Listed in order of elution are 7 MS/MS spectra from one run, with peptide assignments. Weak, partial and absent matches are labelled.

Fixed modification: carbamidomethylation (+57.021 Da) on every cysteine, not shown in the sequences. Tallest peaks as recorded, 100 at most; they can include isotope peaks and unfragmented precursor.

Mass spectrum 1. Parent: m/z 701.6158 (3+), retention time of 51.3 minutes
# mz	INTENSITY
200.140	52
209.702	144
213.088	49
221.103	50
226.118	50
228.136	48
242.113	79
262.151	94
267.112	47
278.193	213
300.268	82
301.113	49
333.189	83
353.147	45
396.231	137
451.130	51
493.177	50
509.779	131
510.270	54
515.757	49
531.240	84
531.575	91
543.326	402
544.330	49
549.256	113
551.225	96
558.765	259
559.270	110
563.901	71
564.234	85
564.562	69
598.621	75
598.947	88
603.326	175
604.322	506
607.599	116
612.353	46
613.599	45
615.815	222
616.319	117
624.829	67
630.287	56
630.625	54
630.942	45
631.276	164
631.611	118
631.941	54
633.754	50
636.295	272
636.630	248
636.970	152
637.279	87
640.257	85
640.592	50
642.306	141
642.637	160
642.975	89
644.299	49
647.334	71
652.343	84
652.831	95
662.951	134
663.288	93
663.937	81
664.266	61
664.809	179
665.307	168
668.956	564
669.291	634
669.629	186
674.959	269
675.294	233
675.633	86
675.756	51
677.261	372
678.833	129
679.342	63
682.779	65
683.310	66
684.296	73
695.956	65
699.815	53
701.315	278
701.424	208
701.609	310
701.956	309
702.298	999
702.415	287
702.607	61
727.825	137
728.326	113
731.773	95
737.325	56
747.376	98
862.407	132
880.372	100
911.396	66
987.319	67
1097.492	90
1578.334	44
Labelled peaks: 262.15 = y2, 333.19 = y3, 543.33 = y5, 558.77 = y9^2, 664.81 = y11^2, 640.26 = y17^3, 663.94 = y18^3, 242.11 = b3, 551.23 = b6, 987.32 = b10, 612.35 = y6-H3PO4, 509.78 = y9-H3PO4^2, 615.82 = y11-H3PO4^2, 727.83 = y13-H3PO4^2, 267.11 = b6-H2O^2, 677.26 = b8-H3PO4, 731.77 = b14-H3PO4^2, 668.96 = precursor-H3PO4^3, 695.96 = precursor-NH3^3, 301.11 = int AGGD, 544.33 = y5 isotope, 559.27 = y9^2 isotope, 616.32 = y11-H3PO4^2 isotope, 640.59 = y17^3 isotope, 664.27 = y18^3 isotope, 665.31 = y11^2 isotope, 669.29 = precursor-H3PO4^3 isotope, 669.63 = precursor-H3PO4^3 2nd isotope, 728.33 = y13-H3PO4^2 isotope
Peptide: (+42.01)-AAGGDHGS(+79.97)PDSYRS(+79.97)PLASR, probability 0.85

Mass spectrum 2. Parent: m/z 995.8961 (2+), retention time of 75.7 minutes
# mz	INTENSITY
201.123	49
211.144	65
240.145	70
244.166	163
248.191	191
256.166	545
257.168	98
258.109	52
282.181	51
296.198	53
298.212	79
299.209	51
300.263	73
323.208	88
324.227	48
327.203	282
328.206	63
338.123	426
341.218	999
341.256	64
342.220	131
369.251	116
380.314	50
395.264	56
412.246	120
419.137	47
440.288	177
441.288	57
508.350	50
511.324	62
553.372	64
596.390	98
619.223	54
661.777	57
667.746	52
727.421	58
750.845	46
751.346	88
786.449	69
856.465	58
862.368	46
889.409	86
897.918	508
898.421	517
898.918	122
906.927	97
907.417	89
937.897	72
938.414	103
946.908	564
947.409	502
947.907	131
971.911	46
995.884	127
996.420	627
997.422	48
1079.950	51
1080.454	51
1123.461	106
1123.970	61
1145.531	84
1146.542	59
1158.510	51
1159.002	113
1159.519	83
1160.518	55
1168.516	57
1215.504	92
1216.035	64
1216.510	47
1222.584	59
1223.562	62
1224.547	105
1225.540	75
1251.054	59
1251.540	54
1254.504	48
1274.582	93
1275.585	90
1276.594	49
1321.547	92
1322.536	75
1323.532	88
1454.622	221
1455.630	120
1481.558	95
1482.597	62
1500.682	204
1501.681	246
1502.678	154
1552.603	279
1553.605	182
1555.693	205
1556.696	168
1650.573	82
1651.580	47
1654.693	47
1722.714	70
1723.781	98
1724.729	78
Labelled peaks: 244.17 = y2, 341.22 = y3, 786.45 = y7, 1274.58 = y11, 338.12 = b2, 1650.57 = b13, 323.21 = y3-H2O, 1555.69 = y14-H3PO4, 240.15 = b2-H3PO4, 619.22 = b5-H3PO4, 667.75 = b11-H3PO4^2, 1481.56 = b12-H3PO4, 1552.60 = b13-H3PO4, 946.91 = precursor-H3PO4^2, 342.22 = y3 isotope, 947.41 = precursor-H3PO4^2 isotope, 947.91 = precursor-H3PO4^2 2nd isotope, 1275.59 = y11 isotope, 1276.59 = y11 2nd isotope, 1553.61 = b13-H3PO4 isotope, 1556.70 = y14-H3PO4 isotope, 1651.58 = b13 isotope
Peptide: RT(+79.97)PS(+79.97)DDEEDNLFAPPK, probability 0.98

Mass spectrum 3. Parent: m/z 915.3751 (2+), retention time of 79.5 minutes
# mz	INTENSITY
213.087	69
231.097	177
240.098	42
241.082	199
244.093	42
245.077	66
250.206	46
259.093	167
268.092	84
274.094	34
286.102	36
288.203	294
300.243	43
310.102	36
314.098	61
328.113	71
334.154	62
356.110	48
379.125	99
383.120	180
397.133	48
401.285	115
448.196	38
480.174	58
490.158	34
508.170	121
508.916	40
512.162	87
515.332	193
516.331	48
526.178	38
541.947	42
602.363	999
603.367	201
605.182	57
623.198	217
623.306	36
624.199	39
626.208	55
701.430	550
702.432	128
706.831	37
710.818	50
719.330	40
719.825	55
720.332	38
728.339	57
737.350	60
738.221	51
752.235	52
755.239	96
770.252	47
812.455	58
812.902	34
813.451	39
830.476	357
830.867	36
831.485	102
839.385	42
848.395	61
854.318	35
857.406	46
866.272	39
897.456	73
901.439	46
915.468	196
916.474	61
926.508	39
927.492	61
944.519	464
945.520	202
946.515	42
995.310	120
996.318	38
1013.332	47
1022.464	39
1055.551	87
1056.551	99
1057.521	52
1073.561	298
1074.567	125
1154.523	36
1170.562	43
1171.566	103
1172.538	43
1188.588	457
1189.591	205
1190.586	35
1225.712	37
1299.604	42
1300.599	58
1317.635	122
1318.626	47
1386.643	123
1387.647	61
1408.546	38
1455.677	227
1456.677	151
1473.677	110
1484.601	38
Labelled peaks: 288.20 = y2, 401.29 = y3, 515.33 = y4, 602.36 = y5, 701.43 = y6, 830.48 = y7, 944.52 = y8, 1073.56 = y9, 1188.59 = y10, 1317.64 = y11, 259.09 = b2, 812.46 = y7-H2O, 926.51 = y8-H2O, 927.49 = y8-NH3, 1055.55 = y9-H2O, 1171.57 = y10-NH3, 1300.60 = y11-NH3, 1386.64 = y12-H3PO4, 1473.68 = y13-H3PO4, 737.35 = y13-H3PO4^2, 241.08 = b2-H2O, 328.11 = b3-H2O, 231.10 = a2, 244.09 = int EN, 245.08 = int ED, 516.33 = y4 isotope, 603.37 = y5 isotope, 702.43 = y6 isotope, 831.49 = y7 isotope, 945.52 = y8 isotope, 946.52 = y8 2nd isotope, 1056.55 = y9-H2O isotope, 1074.57 = y9 isotope, 1189.59 = y10 isotope, 1190.59 = y10 2nd isotope, 1387.65 = y12-H3PO4 isotope
Peptide: EESS(+79.97)EDENEVSNILR, probability 0.70; alternatively EES(+79.97)SEDENEVSNILR, probability 0.30
The peaks do not settle the modification site.

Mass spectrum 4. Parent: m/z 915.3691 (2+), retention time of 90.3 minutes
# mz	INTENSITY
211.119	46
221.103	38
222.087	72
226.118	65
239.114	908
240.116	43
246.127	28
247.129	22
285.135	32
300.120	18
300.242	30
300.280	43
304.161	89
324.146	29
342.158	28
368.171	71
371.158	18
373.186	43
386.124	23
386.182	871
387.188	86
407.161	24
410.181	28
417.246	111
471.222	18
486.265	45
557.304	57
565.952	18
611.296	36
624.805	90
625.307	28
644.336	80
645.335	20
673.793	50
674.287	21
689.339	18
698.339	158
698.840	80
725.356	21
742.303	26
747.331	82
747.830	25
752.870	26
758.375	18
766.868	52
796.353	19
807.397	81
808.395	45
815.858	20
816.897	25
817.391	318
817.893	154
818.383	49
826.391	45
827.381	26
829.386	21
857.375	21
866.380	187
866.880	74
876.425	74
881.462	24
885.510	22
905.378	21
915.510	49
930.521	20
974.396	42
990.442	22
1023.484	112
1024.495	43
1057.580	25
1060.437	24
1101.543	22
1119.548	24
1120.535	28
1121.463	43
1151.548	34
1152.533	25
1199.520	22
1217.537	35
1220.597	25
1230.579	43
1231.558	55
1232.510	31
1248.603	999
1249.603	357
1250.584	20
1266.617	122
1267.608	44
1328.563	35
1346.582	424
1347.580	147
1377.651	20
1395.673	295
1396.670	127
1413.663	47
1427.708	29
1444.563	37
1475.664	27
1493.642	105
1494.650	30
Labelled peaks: 304.16 = y2, 417.25 = y3, 905.38 = y7, 1444.56 = y11, 239.11 = b2, 386.18 = b3, 611.30 = b5, 486.27 = y4-H3PO4, 557.30 = y5-H3PO4, 644.34 = y6-H3PO4, 807.40 = y7-H3PO4, 974.40 = y8-H3PO4, 1121.46 = y9-H3PO4, 1346.58 = y11-H3PO4, 673.79 = y11-H3PO4^2, 1493.64 = y12-H3PO4, 747.33 = y12-H3PO4^2, 815.86 = y13-H3PO4^2, 221.10 = b2-H2O, 368.17 = b3-H2O, 827.38 = b7-H3PO4, 990.44 = b8-H3PO4, 211.12 = a2, 866.38 = precursor-H3PO4^2, 226.12 = int PQ, 285.14 = int HF, 373.19 = int FPQ, 240.12 = b2 isotope, 387.19 = b3 isotope, 645.34 = y6-H3PO4 isotope, 747.83 = y12-H3PO4^2 isotope, 808.40 = y7-H3PO4 isotope, 866.88 = precursor-H3PO4^2 isotope, 1347.58 = y11-H3PO4 isotope, 1494.65 = y12-H3PO4 isotope
Peptide: THFPQFS(+79.97)YSAS(+79.97)IRE, probability 0.98

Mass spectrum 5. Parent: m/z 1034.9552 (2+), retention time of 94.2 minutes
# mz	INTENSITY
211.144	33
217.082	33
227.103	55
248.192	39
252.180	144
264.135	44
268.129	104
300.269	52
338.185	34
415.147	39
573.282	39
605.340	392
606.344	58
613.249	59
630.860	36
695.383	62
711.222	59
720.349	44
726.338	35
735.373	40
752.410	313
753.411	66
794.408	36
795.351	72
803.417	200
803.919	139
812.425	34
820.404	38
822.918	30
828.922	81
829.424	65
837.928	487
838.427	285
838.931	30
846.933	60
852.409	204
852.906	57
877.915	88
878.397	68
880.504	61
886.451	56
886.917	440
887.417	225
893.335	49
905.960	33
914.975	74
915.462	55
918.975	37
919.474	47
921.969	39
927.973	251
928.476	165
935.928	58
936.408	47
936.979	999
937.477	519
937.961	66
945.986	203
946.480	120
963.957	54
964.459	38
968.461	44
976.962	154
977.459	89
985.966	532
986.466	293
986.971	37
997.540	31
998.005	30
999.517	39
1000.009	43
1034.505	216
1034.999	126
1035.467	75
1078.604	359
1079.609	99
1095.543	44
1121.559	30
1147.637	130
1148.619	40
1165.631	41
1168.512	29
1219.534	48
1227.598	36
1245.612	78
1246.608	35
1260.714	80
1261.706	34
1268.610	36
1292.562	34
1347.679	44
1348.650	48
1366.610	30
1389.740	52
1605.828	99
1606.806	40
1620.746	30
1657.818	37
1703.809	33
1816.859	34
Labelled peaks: 338.19 = y2, 605.34 = y5, 752.41 = y6, 880.50 = y7, 1078.60 = y9, 1245.61 = y10, 1703.81 = y14, 852.41 = y14^2, 711.22 = b6, 735.37 = y6-NH3, 1147.64 = y10-H3PO4, 1227.60 = y10-H2O, 1260.71 = y11-H3PO4, 630.86 = y11-H3PO4^2, 1389.74 = y12-H3PO4, 695.38 = y12-H3PO4^2, 1605.83 = y14-H3PO4, 803.42 = y14-H3PO4^2, 886.92 = y15-H3PO4^2, 268.13 = b3-H3PO4, 613.25 = b6-H3PO4, 726.34 = b7-H3PO4, 893.34 = b8-H3PO4, 1219.53 = b11-H3PO4, 1366.61 = b12-H3PO4, 985.97 = precursor-H3PO4^2, 217.08 = int SE, 606.34 = y5 isotope, 753.41 = y6 isotope, 803.92 = y14-H3PO4^2 isotope, 852.91 = y14^2 isotope, 887.42 = y15-H3PO4^2 isotope, 986.47 = precursor-H3PO4^2 isotope, 986.97 = precursor-H3PO4^2 2nd isotope, 1079.61 = y9 isotope, 1246.61 = y10 isotope
Peptide: TPS(+79.97)SEEIS(+79.97)PTKFPGLYR, probability 0.55; alternatively T(+79.97)PSSEEIS(+79.97)PTKFPGLYR, probability 0.45
The peaks do not settle the modification site.

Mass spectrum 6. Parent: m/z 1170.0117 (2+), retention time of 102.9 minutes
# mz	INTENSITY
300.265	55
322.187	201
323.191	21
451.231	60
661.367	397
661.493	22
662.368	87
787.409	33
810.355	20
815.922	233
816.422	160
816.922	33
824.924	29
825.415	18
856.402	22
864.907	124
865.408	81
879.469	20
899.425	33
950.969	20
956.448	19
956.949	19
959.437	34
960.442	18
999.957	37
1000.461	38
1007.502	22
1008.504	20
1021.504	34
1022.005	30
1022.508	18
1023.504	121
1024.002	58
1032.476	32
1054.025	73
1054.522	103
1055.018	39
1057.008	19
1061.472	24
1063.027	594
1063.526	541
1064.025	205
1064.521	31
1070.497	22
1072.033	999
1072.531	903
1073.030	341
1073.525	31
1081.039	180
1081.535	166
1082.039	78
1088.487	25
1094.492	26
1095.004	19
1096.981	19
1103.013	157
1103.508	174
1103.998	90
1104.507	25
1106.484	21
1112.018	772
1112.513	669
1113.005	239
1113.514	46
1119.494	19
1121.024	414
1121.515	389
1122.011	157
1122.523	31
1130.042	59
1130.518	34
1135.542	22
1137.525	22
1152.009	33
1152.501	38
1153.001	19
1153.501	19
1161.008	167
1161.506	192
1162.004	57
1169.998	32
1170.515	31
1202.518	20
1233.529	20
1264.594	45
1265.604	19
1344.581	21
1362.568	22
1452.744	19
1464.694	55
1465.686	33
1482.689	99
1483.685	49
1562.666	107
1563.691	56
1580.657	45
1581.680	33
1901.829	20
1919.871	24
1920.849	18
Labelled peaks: 322.19 = y2, 451.23 = y3, 661.37 = y5, 1032.48 = y8, 1119.49 = y9, 1233.53 = y10, 1362.57 = y11, 864.91 = y14^2, 1106.48 = b9, 810.36 = y6-H2O, 787.41 = y7-H3PO4, 1021.50 = y9-H3PO4, 1135.54 = y10-H3PO4, 1264.59 = y11-H3PO4, 1344.58 = y11-H2O, 815.92 = y14-H3PO4^2, 856.40 = y14-NH3^2, 899.43 = y15-H3PO4^2, 956.45 = y16-H3PO4^2, 999.96 = y17-H3PO4^2, 1096.98 = y18-NH3^2, 879.47 = b8-H3PO4, 959.44 = b8-H2O, 1088.49 = b9-H2O, 1202.52 = b10-H2O, 1580.66 = b14-H3PO4, 1919.87 = b17-H3PO4, 1121.02 = precursor-H3PO4^2, 1161.01 = precursor-H2O^2, 323.19 = y2 isotope, 662.37 = y5 isotope, 816.42 = y14-H3PO4^2 isotope, 816.92 = y14-H3PO4^2 2nd isotope, 865.41 = y14^2 isotope, 956.95 = y16-H3PO4^2 isotope, 960.44 = b8-H2O isotope, 1000.46 = y17-H3PO4^2 isotope, 1022.51 = y9-H3PO4 isotope, 1161.51 = precursor-H2O^2 isotope, 1162.00 = precursor-H2O^2 2nd isotope, 1265.60 = y11-H3PO4 isotope
Peptide: ELSNS(+79.97)PLRENSFGS(+79.97)PLEFR, probability 0.98

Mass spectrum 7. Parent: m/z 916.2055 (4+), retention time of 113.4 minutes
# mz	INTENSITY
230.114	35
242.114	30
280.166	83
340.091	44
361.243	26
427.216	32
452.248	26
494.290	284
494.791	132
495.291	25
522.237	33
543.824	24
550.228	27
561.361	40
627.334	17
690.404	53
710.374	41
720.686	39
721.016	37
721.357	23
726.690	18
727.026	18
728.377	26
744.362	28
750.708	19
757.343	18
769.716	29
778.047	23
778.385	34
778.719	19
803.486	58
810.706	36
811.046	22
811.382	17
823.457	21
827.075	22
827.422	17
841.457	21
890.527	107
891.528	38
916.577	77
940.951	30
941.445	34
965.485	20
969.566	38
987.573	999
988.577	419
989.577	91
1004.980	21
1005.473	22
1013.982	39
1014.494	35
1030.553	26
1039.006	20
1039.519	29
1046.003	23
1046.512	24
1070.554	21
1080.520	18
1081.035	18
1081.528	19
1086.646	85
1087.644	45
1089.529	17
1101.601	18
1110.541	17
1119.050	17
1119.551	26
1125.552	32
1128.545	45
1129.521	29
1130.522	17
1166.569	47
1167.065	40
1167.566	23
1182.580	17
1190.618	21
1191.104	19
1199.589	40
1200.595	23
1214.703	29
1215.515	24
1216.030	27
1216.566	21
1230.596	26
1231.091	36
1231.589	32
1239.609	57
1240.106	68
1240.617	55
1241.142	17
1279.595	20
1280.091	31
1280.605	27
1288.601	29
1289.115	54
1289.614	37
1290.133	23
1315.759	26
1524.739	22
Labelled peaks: 361.24 = y3, 561.36 = y5, 690.40 = y6, 803.49 = y7, 890.53 = y8, 987.57 = y9, 494.29 = y9^2, 1086.65 = y10, 543.82 = y10^2, 1214.70 = y11, 1315.76 = y12, 340.09 = b3, 550.23 = b5, 1128.55 = b10, 1199.59 = b11, 1524.74 = b14, 1288.60 = b23^2, 969.57 = y9-H2O, 1125.55 = y20-NH3^2, 242.11 = b3-H3PO4, 452.25 = b5-H3PO4, 1030.55 = b10-H3PO4, 1101.60 = b11-H3PO4, 1279.60 = b12-NH3, 1039.01 = b19-H3PO4^2, 1089.53 = b20-H3PO4^2, 1129.52 = b20-H2O^2, 1239.61 = b23-H3PO4^2, 1289.12 = b24-H3PO4^2, 230.11 = int TQ, 427.22 = int PSLE, 627.33 = int PSLESL, 494.79 = y9^2 isotope, 495.29 = y9^2 2nd isotope, 891.53 = y8 isotope, 988.58 = y9 isotope, 989.58 = y9 2nd isotope, 1087.64 = y10 isotope, 1200.60 = b11 isotope, 1240.11 = b23-H3PO4^2 isotope, 1240.62 = b23-H3PO4^2 2nd isotope, 1280.61 = b12-NH3 isotope, 1289.61 = b24-H3PO4^2 isotope
Peptide: TAS(+79.97)PLPLRPDAPVEKS(+79.97)PEETATQVPSLESLTLK, probability 0.90; alternatively T(+79.97)ASPLPLRPDAPVEKS(+79.97)PEETATQVPSLESLTLK, probability 0.05
The peaks do not settle the modification site.

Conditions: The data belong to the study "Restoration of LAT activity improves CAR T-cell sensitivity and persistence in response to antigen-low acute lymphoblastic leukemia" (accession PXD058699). Sampled organism(s): Homo sapiens. Conditions of this sample: strain: Jurkat (CD22BBz CAR clone) co-incubated with NALM6; material: cells; time: 15 min co-incubation; extract: phosphopeptides (TiO2 and Fe-NTA enrichment); fraction: high pH fraction 5. Enzymatic digestion was performed using trypsin. Fragmentation: HCD; instrument: Q Exactive HF-X.